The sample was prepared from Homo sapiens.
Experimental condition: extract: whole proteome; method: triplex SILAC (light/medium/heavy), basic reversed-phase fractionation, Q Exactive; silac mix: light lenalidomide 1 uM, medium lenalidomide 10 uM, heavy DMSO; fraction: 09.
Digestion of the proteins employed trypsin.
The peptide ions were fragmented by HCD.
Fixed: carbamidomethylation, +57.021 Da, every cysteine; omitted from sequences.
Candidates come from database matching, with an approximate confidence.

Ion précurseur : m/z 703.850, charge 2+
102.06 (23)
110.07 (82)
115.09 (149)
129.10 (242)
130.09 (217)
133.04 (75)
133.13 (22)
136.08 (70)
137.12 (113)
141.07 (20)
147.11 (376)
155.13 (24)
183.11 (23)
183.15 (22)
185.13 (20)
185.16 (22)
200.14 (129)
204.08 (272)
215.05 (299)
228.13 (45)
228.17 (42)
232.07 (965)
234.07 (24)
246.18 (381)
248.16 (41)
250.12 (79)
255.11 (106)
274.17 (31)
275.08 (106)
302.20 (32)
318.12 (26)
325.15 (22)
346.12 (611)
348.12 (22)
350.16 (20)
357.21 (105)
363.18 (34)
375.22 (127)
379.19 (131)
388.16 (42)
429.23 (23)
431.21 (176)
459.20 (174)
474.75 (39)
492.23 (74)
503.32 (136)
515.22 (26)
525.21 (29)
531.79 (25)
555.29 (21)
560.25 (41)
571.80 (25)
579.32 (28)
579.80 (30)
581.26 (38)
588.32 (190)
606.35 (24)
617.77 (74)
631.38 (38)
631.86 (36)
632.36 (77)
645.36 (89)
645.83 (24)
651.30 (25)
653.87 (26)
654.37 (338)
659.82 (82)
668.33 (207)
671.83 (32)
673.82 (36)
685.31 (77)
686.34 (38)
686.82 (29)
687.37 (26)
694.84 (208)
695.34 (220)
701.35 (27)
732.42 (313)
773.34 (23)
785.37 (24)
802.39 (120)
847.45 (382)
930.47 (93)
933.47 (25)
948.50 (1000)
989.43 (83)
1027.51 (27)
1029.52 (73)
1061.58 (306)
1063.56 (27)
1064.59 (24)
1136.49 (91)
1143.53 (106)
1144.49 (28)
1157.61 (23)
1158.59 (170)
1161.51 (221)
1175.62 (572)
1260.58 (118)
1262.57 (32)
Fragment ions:
  147.11 y1
  246.18 y2
  375.22 y3
  503.32 y4
  631.38 y5
  732.42 y6
  847.45 y7
  948.50 y8
  474.75 y8^2
  1061.58 y9
  1175.62 y10
  588.32 y10^2
  668.33 y11^2
  232.07 b2
  346.12 b3
  459.20 b4
  560.25 b5
  1161.51 b10
  581.26 b10^2
  1260.58 b11
  129.10 y1-H2O
  130.09 y1-NH3
  228.17 y2-H2O
  357.21 y3-H2O
  1157.61 y10-H2O
  1158.59 y10-NH3
  579.32 y10-H2O^2
  579.80 y10-NH3^2
  659.82 y11-NH3^2
  1144.49 b10-NH3
  204.08 a2
  318.12 a3
  431.21 a4
  694.84 p-H2O^2
  695.34 p-NH3^2
  200.14 internal-NL-CO
  228.13 internal-NL
  275.08 internal-CN
  388.16 internal-CNL
  102.06 immonium E
  133.04 immonium C(cam)
Rank 1: ACNLTDTQKEVK (prob. 0.99)
Modified residues: only the fixed ones; Formula: C57H99N17O22S; Calculated monoisotopic mass: 1405.6871 Da; Backbone bonds with an ion: 11 of 11; Protein: Lysine-specific demethylase 3B (KDM3B, Q7LBC6); Neutral mass: 1405.685 Da; Order not fixed by the main ion series: none